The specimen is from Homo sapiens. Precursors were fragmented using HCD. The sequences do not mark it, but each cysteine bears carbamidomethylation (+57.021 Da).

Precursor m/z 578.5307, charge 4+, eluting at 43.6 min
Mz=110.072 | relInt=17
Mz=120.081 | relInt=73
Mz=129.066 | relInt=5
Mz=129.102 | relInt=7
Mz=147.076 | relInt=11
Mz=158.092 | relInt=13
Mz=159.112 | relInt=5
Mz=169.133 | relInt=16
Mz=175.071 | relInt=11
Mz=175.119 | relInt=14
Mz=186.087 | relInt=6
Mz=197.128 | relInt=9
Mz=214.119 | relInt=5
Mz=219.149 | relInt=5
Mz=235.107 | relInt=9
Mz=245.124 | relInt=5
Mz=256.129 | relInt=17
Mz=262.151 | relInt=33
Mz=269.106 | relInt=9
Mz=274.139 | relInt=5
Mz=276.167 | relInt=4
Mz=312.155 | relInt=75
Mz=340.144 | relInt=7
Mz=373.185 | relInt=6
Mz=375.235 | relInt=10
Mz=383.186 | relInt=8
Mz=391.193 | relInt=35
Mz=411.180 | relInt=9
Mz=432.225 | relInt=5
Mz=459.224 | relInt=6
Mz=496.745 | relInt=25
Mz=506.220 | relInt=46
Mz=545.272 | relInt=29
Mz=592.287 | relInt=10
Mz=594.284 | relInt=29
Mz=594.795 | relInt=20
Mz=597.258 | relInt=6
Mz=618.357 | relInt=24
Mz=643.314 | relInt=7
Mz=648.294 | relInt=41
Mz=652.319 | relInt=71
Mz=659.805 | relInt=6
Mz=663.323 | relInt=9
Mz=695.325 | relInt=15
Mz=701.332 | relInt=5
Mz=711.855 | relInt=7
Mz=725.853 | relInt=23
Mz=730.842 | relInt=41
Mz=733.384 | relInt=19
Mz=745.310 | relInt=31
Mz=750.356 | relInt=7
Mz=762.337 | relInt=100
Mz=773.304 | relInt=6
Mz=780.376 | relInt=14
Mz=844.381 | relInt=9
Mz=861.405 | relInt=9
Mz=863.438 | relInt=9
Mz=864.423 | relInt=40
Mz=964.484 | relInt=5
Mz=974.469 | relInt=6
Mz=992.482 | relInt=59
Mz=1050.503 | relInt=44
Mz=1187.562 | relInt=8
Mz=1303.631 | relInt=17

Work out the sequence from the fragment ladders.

The precursor's neutral mass is 2310.094 Da, given m/z 578.5307 and charge 4+.

In the y series, reading runs from the C-terminus and begins at water plus a proton (19.018):
y1 175.119: +156.101 = R
y2 262.151: +87.032 = S
y3 391.193: +129.042 = E
y4 506.220: +115.027 = D
y6 648.294: +142.074 = a gap consistent with A + A
y7 762.337: +114.043 = N
y8 861.405: +99.068 = V
Taking the last y ion from MH+ leaves 1449.70 = an open gap

From a start of one proton (1.007), the b ions read from the N-terminal end:
b 592.287: +591.280 = an open gap
b 663.323: +71.036 = A
b 750.356: +87.033 = S
b 863.438: +113.082 = L/I
b 992.482: +129.044 = E
b 1303.631: +311.149 = an open gap

Between the cleavages of b 1303.631 and y 861.405, by the precursor mass: 147.07 = F

Reading, N- to C-terminus: [gap 591.280]ASLE[gap 311.149]FVN[gap 142.074]DESR (unresolved stretches are given as masses). I and L are not distinguished.

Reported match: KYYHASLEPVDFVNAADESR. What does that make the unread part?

KYYH accounts for the 591.280 gap (calc. 591.281).
PVD accounts for the 311.149 gap (calc. 311.148).
AA accounts for the 142.074 gap (calc. 142.074).
The whole peptide comes to 2310.092 Da, against 2310.094 measured.

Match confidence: 99%
Marked peaks:
110.072: immonium H
120.081: immonium F
158.092: y1-NH3
169.133: int PV-CO
175.119: y1
186.087: int NA
197.128: int PV
214.119: int VN
245.124: y2-NH3
262.151: y2
312.155: int PVD
373.185: y3-H2O
391.193: y3
432.225: b7++
459.224: int PVDF
496.745: b8++
506.220: y4
545.272: b9++
592.287: b4
643.314: b11-H2O++
648.294: y6
652.319: b11++
663.323: b5
725.853: b12++
745.310: y7-NH3
750.356: b6
762.337: y7
844.381: y8-NH3
861.405: y8
863.438: b7
964.484: a8
974.469: b8-H2O
992.482: b8
1303.631: b11
Probable second peptide in the scan: SSVAAMHWMDGSVVTR, charge 3, m/z 578.61; its peaks: b2 175.071, b3 274.139, y2 276.167, y3 375.235, y6 618.357, y7 733.384, y8 864.423, y9 1050.503, y10 1187.562